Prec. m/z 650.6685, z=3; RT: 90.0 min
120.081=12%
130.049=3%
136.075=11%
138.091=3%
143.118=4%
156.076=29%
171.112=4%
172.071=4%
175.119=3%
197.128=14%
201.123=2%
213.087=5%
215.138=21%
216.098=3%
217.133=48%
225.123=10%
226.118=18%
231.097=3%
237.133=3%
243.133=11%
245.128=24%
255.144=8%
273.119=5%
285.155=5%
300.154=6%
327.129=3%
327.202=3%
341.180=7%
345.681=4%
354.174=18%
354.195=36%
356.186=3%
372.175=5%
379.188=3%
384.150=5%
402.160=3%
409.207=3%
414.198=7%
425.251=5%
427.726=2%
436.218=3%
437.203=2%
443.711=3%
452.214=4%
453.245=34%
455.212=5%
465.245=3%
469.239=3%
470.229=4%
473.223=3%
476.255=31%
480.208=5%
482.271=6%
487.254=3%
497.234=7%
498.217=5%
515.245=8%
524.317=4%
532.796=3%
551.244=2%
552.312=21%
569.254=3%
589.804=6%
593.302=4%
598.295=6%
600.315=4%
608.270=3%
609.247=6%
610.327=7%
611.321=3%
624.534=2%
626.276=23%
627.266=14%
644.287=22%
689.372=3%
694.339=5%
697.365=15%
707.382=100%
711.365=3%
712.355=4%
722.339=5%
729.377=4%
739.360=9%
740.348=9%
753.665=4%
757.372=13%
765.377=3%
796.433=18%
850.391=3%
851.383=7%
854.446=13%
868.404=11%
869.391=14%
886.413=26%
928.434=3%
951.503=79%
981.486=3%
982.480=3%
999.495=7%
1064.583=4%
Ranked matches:
  ELETNGIEIPFPQQVVH (prob. 0.99)
Modified residues: none; Monoisotopic mass: 1948.9894 Da; Intensity explained: 80%; Bond coverage: 13 of 16; Residues whose order the peaks leave open: E1-L2, N5-G6, Q14-V15
Peaks accounted for: y6 at 707.382, y8 at 951.503, internal PF-CO at 217.133, y6^2 at 354.195, internal PQQV at 453.245, y8^2 at 476.255, y1 at 156.076, b8 at 886.413, internal PF at 245.128, b6-H2O at 626.276, b6 at 644.287, internal PQQVV at 552.312, a2 at 215.138, internal PQQ at 354.174, internal PQ at 226.118, internal PFPQQV at 697.365, b6-NH3 at 627.266, b8-NH3 at 869.391, y7 at 854.446, b7 at 757.372, imm(F) at 120.081, b8-H2O at 868.404, b2 at 243.133, b2-H2O at 225.123, b7-H2O at 739.360, b7-NH3 at 740.348, y2 at 255.144, internal NGIE at 414.198, y5 at 610.327, b9 at 999.495, y4 at 482.271, internal GIE at 300.154, internal PFPQQ at 598.295, internal TNG at 273.119, internal NGI at 285.155, b3 at 372.175, internal ET-H2O at 213.087, b4-H2O at 455.212, y6-NH3^2 at 345.681, internal GI-CO at 143.118, y5-NH3 at 593.302, internal GI at 171.112, y9 at 1064.583, internal NG at 172.071, a7 at 729.377, internal ETNG at 402.160, y4-NH3 at 465.245, b5-H2O at 569.254, y9^2 at 532.796, internal QVV at 327.202, internal EIPF at 487.254, b4 at 473.223, internal TN at 216.098, internal ET at 231.097, b9-H2O at 981.486, y2-H2O at 237.133, y7^2 at 427.726

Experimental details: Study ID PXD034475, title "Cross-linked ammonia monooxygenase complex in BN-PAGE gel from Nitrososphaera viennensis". Species sampled: Nitrososphaera viennensis EN76. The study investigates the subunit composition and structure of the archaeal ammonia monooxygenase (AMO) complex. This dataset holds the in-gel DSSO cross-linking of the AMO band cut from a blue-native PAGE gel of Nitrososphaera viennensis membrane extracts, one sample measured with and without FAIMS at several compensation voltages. Experimental condition: strain: EN76; material: membrane protein complex (ammonia monooxygenase band); treatment: DSSO cross-linking; medium: freshwater medium with ammonium chloride and pyruvate, continuous culture; extract: DDM membrane extract, BN-PAGE band 7. The protein sample was treated with trypsin for digestion. Measured on Q Exactive HF (HCD).